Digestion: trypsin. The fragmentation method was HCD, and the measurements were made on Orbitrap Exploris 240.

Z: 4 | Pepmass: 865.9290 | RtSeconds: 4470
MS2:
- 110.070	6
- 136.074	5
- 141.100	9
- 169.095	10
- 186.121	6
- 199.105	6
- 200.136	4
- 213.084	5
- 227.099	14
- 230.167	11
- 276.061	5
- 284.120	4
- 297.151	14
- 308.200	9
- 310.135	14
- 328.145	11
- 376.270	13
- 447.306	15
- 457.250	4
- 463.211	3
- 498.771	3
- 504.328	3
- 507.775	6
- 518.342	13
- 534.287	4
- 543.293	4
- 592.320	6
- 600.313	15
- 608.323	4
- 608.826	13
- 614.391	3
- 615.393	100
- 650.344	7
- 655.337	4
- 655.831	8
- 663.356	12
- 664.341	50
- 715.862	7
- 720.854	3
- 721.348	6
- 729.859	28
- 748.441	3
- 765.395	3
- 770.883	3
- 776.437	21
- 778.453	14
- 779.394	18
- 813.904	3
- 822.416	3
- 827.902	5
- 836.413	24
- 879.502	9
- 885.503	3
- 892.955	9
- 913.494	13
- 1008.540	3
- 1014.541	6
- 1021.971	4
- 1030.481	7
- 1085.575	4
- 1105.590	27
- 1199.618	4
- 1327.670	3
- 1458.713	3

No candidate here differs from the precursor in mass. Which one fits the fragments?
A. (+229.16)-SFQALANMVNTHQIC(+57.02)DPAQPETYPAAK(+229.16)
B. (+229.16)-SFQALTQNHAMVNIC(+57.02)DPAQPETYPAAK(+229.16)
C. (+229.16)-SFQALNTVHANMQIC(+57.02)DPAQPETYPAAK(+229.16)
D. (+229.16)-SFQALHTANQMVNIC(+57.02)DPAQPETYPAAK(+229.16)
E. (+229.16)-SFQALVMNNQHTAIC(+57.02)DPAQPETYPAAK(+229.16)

Select D ((+229.16)-SFQALHTANQMVNIC(+57.02)DPAQPETYPAAK(+229.16)). Matched b and y ions: 15 for A, 20 for B, 15 for C, 28 for D and 15 for E.

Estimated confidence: near certain, 99%
Peak annotations:
  110.070 imm(H)
  136.074 imm(Y)
  141.100 internal PA-CO
  169.095 internal PA
  199.105 internal PE-CO
  213.084 internal DP
  227.099 internal PE
  230.167 tag ion
  276.061 internal C(+57.02)D
  284.120 internal DPA
  297.151 internal PAQ
  308.200 y4²⁺
  310.135 internal PET-H2O
  328.145 internal PET
  376.270 y1
  447.306 y2
  457.250 b6²⁺
  498.771 b7-H2O²⁺
  507.775 b7²⁺
  518.342 y3
  534.287 b8-H2O²⁺
  543.293 b8²⁺
  592.320 b3
  600.313 b9²⁺
  608.323 y9-H2O²⁺
  615.393 y4
  655.337 b10-H2O²⁺
  655.831 b10-NH3²⁺
  663.356 b4
  664.341 b10²⁺
  720.854 b11-H2O²⁺
  721.348 b11-NH3²⁺
  729.859 b11²⁺
  748.441 a5
  770.883 b12-NH3²⁺
  776.437 b5
  778.453 y5
  779.394 b12²⁺
  827.902 b13-NH3²⁺
  836.413 b13²⁺
  879.502 y6
  885.503 a6
  892.955 b14²⁺
  913.494 b6
  1008.540 y7
  1014.541 b7
  1021.971 b16-NH3²⁺
  1030.481 b16²⁺
  1085.575 b8
  1105.590 y8
  1199.618 b9
  1327.670 b10
  1458.713 b11